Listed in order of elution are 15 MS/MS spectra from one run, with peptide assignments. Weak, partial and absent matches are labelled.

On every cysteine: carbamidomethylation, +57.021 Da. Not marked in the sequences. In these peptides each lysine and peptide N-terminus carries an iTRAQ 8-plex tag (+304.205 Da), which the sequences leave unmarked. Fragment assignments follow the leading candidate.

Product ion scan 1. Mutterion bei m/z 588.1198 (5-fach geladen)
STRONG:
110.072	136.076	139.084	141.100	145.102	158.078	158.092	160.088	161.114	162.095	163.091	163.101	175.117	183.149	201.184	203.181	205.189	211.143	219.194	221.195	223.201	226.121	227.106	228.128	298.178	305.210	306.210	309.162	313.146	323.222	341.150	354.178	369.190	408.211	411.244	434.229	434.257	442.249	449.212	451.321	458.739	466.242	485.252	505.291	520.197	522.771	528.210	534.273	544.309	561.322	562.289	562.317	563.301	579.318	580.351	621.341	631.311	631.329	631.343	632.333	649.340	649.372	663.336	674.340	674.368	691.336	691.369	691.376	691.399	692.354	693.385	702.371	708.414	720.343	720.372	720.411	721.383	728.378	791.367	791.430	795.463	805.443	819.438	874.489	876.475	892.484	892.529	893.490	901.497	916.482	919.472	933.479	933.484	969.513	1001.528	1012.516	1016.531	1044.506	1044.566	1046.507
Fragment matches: 451.321 = y1 | 580.351 = y2 | 708.414 = y3 | 795.463 = y4 | 434.257 = b1 | 505.291 = b2 | 562.317 = b3 | 649.340 = b4 | 720.372 = b5 | 791.430 = b6 | 691.399 = y3-17 | 874.489 = y5-18 | 1016.531 = y15-17^2 | 544.309 = b3-18 | 631.329 = b4-18 | 702.371 = b5-18 | 354.178 = QPQ internal | 369.190 = PRD internal | 466.242 = PPRD internal
Sequences that fit:
* EAGSAAPLPPRDPQPQQPSQEK - very likely
PTMs: only the fixed ones; Molecular formula: C113[13C]14H206N36[15N]2O41; Source protein: Conserved oligomeric Golgi complex subunit 1 (COG1, A0ABI8AHA7); Position in protein: 92-113; Residues whose order the peaks leave open: P7-P18

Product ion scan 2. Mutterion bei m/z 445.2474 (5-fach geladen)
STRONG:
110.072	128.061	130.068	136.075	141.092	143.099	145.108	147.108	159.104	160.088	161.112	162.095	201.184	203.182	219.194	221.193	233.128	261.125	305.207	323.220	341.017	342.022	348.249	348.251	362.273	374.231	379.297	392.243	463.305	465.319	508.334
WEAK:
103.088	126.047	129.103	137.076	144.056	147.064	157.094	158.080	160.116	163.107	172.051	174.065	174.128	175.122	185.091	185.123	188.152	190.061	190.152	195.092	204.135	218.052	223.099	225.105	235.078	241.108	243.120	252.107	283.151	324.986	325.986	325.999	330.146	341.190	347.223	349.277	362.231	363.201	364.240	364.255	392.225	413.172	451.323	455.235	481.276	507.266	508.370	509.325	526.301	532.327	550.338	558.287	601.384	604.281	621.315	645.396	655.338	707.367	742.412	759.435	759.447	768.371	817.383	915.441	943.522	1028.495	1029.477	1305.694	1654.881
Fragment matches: no ion series assigned
Sequences that fit: unassigned

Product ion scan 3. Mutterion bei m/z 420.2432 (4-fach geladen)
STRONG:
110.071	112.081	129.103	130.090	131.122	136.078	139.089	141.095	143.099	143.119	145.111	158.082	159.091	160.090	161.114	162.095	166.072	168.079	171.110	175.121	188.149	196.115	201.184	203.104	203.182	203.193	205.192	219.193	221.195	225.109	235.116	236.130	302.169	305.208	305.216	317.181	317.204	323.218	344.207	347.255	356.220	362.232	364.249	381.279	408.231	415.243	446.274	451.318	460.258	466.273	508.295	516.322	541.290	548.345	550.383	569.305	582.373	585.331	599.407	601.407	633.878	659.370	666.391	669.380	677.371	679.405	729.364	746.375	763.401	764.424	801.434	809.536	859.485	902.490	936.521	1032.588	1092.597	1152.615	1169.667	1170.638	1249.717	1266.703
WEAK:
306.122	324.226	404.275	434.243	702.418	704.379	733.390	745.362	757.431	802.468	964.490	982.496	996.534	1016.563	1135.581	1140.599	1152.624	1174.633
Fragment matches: 451.318 = y1 | 550.383 = y2 | 324.226 = y3^2 | 362.232 = b1 | 902.490 = b6 | 1169.667 = y8-18 | 669.380 = b4-18
Sequences that fit:
* GEPVQSEPVK - toss-up

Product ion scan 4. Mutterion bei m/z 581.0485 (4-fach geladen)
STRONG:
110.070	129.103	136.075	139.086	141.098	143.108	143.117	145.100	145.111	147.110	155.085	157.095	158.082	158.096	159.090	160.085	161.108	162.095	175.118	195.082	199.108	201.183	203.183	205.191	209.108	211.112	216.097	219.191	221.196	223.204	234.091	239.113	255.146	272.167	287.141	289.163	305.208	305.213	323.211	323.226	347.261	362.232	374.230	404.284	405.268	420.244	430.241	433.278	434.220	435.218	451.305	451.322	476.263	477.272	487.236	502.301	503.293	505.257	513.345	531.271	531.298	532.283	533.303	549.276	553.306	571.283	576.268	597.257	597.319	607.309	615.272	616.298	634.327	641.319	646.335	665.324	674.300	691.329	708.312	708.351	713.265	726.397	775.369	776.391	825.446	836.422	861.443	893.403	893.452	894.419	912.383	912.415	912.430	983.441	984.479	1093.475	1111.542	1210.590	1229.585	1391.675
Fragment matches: no ion series assigned
Sequences that fit: unassigned

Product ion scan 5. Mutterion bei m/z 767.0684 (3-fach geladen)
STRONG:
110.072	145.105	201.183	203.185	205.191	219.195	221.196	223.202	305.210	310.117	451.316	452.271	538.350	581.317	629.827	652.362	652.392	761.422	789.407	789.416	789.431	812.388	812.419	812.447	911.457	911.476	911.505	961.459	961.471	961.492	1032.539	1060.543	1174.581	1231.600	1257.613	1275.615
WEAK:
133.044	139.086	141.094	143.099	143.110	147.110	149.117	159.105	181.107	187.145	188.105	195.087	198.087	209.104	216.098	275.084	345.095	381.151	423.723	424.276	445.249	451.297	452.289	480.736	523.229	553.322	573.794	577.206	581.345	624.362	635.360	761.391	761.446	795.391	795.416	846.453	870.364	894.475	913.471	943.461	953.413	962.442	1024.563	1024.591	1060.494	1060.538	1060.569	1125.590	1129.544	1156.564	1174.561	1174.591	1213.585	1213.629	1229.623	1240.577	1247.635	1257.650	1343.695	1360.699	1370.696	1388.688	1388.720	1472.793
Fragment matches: 451.316 = y1 | 538.350 = y2 | 652.392 = y3 | 812.419 = y4 | 911.505 = y5 | 1024.563 = y6 | 452.289 = b1 | 581.317 = b2 | 652.362 = b3 | 789.416 = b4 | 846.453 = b5 | 423.723 = b5^2 | 961.471 = b6 | 1060.538 = b7 | 1174.581 = b8 | 1275.615 = b9 | 1388.720 = b10 | 635.360 = y3-17 | 795.391 = y4-17 | 894.475 = y5-17 | 943.461 = b6-18 | 1156.564 = b8-18 | 1257.613 = b9-18 | 1370.696 = b10-18 | 553.322 = a2 | 624.362 = a3 | 761.422 = a4 | 1032.539 = a7 | 1247.635 = a9 | 761.391 = precursor-17^3 | 181.107 = AH-28 internal | 188.105 = NT-28 internal | 195.087 = HG internal | 198.087 = NT-18 internal | 209.104 = AH internal | 216.098 = NT internal | 310.117 = HGD internal | 381.151 = AHGD internal | 110.072 = H immonium | 133.044 = C(cam) immonium | 305.210 = cleaved tag
Sequences that fit:
* FEAHGDVNTIVCNSK - near certain
PTMs: only the fixed ones; Molecular formula: C85[13C]14H159N27[15N]2O31S; Source protein: Galectin (LGALS1, A0ABI8A295); Position in protein: 115-129; Residues whose order the peaks leave open: none

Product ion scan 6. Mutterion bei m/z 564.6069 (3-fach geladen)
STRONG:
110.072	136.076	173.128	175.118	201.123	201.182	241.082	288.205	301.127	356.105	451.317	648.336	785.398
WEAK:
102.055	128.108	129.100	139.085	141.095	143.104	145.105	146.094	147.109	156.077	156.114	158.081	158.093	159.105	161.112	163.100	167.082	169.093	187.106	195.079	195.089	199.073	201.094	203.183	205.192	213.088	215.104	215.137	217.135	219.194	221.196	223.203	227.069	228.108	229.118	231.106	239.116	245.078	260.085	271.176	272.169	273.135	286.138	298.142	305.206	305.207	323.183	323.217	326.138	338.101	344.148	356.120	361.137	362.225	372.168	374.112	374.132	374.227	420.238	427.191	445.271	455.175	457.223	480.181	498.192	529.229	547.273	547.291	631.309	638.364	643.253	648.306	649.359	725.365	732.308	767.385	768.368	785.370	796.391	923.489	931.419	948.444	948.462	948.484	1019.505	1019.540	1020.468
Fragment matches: no ion series assigned
Sequences that fit: unassigned

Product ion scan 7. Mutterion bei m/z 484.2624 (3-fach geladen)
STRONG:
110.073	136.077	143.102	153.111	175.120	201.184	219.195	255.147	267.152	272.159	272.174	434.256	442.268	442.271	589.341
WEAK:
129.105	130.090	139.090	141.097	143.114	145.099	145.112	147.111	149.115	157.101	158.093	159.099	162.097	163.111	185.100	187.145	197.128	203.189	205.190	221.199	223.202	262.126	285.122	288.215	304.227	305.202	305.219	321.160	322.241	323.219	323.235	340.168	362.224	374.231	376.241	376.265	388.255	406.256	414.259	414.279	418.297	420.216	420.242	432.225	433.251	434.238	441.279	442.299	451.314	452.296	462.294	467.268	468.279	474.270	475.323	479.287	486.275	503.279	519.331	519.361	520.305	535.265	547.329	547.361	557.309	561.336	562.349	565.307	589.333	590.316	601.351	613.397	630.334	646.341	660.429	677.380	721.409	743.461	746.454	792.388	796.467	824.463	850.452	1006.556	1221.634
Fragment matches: 175.120 = y1 | 272.174 = y2 | 442.271 = b1 | 589.341 = b2 | 850.452 = b4 | 590.316 = b7^2 | 158.093 = y1-17 | 255.147 = y2-17 | 185.100 = y3-18^2 | 630.334 = b8-17^2 | 414.279 = a1 | 561.336 = a2 | 110.073 = H immonium
Sequences that fit:
* HFFNITDPR - toss-up

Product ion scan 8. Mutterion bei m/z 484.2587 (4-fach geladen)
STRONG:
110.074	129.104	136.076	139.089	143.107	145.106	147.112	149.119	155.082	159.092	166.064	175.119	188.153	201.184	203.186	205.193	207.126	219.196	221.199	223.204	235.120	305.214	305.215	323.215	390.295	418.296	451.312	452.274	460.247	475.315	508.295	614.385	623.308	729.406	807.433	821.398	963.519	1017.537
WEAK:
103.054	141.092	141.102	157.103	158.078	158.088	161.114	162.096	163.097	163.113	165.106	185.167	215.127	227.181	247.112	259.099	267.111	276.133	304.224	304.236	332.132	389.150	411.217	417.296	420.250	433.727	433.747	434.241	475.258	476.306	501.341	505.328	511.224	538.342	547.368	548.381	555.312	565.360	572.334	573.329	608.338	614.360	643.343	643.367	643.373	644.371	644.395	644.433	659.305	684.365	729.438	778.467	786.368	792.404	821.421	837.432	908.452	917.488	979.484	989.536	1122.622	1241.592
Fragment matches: 451.312 = y1 | 614.385 = y2 | 729.406 = y3 | 963.519 = y5 | 1241.592 = y7 | 418.296 = b1 | 565.360 = b2 | 390.295 = a1 | 110.074 = H immonium | 136.076 = Y immonium | 305.214 = cleaved tag
Sequences that fit:
* LFQYDPHDYK - near certain
PTMs: only the fixed ones; Molecular formula: C77[13C]14H132N20[15N]2O24; Source protein: Sphingomyelin phosphodiesterase acid like 3A (SMPDL3A, A0ABI7X8K2); Position in protein: 390-399; Residues whose order the peaks leave open: Y4-D5, P6-H7

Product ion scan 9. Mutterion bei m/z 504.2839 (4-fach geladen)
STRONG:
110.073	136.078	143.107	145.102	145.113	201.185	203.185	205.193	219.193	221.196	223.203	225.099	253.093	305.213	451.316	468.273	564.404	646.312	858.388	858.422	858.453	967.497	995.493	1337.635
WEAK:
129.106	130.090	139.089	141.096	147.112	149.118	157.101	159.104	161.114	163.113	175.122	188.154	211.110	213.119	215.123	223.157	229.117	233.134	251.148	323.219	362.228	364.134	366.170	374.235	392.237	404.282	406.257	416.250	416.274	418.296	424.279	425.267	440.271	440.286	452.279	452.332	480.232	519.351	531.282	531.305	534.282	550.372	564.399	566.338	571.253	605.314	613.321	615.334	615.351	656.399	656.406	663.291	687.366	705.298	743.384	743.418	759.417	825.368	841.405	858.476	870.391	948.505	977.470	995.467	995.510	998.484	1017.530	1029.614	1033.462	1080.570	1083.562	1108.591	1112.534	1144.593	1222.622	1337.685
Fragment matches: 451.316 = y1 | 564.404 = y2 | 468.273 = b1 | 615.351 = b2 | 858.422 = b4 | 995.493 = b5 | 1108.591 = b6 | 1222.622 = b7 | 1337.635 = b8 | 841.405 = b4-17 | 977.470 = b5-18 | 440.286 = a1 | 967.497 = a5 | 110.073 = H immonium | 136.078 = Y immonium | 305.213 = cleaved tag
Sequences that fit:
* YFQDHINDIIK - near certain
PTMs: only the fixed ones; Molecular formula: C79[13C]14H144N22[15N]2O25; Source protein: IQ motif containing GTPase activating protein 1 (IQGAP1, A0ABI7Y4J9); Position in protein: 831-841; Residues whose order the peaks leave open: Q3-D4

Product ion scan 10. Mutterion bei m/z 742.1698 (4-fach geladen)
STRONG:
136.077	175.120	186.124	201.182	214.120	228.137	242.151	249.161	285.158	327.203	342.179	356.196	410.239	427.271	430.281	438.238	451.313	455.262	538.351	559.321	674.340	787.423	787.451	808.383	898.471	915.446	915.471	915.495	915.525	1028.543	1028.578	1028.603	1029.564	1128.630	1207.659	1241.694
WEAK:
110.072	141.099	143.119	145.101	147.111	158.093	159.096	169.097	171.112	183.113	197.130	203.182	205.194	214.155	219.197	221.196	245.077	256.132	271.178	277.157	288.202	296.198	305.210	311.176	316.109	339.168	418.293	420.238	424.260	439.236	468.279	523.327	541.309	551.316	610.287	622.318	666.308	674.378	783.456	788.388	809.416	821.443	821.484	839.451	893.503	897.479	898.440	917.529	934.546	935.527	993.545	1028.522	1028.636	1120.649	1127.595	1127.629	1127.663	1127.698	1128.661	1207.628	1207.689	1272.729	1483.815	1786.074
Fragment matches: 451.313 = y1 | 538.351 = y2 | 420.238 = y5^2 | 1272.729 = b9 | 783.456 = b12^2 | 893.503 = b14^2 | 915.525 = b5-17 | 136.077 = Y immonium | 305.210 = cleaved tag
Sequences that fit:
* FLNRPGPSVPPVYGLEVSDVSK - toss-up

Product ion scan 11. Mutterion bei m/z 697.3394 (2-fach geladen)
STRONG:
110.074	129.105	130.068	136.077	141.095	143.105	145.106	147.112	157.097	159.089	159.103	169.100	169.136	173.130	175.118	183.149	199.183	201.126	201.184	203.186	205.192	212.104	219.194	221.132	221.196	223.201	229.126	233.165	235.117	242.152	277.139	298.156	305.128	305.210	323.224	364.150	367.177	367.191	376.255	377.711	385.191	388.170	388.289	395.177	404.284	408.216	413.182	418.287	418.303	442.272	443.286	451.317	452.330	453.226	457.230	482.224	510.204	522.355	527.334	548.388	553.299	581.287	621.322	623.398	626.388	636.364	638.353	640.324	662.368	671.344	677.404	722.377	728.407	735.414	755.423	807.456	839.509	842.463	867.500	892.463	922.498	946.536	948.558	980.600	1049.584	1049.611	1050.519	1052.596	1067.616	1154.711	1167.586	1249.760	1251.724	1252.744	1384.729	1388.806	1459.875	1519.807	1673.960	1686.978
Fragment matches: no ion series assigned
Sequences that fit: unidentified

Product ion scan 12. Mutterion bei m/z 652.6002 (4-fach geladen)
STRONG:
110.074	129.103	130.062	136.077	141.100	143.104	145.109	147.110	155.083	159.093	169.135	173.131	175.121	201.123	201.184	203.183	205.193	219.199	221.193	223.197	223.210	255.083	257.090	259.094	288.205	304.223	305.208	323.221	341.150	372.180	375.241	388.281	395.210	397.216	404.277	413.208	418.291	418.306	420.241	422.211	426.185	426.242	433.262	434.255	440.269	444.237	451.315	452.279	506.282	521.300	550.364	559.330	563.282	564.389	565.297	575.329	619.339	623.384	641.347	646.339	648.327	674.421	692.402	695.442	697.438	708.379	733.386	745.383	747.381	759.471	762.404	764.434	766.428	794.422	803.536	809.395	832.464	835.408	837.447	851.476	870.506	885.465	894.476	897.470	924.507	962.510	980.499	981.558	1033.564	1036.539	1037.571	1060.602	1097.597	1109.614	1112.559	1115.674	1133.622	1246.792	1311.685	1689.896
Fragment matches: no ion series assigned
Sequences that fit: not identified

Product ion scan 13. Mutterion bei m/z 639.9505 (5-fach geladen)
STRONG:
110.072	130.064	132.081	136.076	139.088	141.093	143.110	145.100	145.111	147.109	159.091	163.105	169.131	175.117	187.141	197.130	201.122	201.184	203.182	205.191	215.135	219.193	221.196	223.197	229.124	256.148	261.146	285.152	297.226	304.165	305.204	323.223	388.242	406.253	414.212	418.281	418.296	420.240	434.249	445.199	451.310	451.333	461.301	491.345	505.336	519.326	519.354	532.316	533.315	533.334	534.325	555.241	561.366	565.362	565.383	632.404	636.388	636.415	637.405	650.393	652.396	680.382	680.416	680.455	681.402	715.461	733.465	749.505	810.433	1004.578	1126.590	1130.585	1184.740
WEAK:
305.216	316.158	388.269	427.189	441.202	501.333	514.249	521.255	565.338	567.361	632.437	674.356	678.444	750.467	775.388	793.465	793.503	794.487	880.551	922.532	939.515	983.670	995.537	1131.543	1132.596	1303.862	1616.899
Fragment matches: 451.310 = y1 | 1184.740 = y5 | 650.393 = y6^2 | 1616.899 = y8 | 434.249 = b1 | 533.315 = b2 | 680.382 = b3 | 793.465 = b4 | 1004.578 = b6-18 | 406.253 = a1 | 652.396 = a3 | 159.091 = W immonium
Sequences that fit:
* EVFIQTLDDLTWMDAETKK - very likely
PTMs: only the fixed ones; Molecular formula: C123[13C]21H231N32[15N]3O43S; Source protein: Neprilysin (MME, A0ABI7WS94); Position in protein: 448-466; Residues whose order the peaks leave open: Q5-T11, W12-M13, A15-K18

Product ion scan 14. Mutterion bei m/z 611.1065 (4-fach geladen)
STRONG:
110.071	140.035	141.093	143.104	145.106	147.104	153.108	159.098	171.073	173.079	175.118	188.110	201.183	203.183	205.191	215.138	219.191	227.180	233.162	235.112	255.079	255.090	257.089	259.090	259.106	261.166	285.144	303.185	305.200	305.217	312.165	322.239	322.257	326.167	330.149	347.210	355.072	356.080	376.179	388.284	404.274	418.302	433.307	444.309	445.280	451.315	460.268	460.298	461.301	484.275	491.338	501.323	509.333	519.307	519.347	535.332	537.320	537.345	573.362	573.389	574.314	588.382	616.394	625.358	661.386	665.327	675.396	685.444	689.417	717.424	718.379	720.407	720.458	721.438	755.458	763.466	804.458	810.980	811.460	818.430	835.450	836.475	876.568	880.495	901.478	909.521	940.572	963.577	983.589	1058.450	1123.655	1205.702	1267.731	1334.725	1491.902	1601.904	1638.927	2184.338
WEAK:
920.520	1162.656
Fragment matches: 451.315 = y1 | 588.382 = y2 | 717.424 = y3 | 880.495 = y4 | 418.302 = b1 | 519.347 = b2 | 616.394 = b3 | 763.466 = b4 | 876.568 = b5 | 433.307 = y1-18 | 718.379 = y10-17^2 | 110.071 = H immonium
Sequences that fit:
* LTPFILGALIAM(+15.99)YEHK - very likely
PTMs: oxidation on M12; Molecular formula: C101[13C]14H185N25[15N]2O28S; Source protein: Glucose-6-phosphate isomerase (GPI, A0ABI7XMM7); Position in protein: 562-577; Residues whose order the peaks leave open: L6-M12

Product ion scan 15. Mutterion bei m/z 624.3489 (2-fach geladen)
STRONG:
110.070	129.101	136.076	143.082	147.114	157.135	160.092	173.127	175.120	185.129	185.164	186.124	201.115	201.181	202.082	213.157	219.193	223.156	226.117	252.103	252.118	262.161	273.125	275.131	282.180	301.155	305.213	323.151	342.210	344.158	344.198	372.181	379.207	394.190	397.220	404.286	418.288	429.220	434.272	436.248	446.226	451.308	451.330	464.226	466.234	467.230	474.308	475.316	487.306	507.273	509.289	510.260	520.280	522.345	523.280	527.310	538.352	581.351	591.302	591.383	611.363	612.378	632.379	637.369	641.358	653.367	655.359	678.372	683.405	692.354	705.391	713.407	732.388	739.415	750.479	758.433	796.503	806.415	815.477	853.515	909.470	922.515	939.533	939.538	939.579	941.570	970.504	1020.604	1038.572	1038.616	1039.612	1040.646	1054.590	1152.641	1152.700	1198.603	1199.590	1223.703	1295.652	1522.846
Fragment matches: no ion series assigned
Sequences that fit: unassigned

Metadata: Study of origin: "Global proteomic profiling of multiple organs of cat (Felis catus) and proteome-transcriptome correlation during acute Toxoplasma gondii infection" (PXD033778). Origin (species): Felis catus. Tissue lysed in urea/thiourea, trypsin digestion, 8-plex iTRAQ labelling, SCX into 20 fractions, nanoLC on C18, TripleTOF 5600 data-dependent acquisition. Sample details: time: 7 days post-infection. Protein digestion was performed with trypsin. Data were collected on TripleTOF 5600.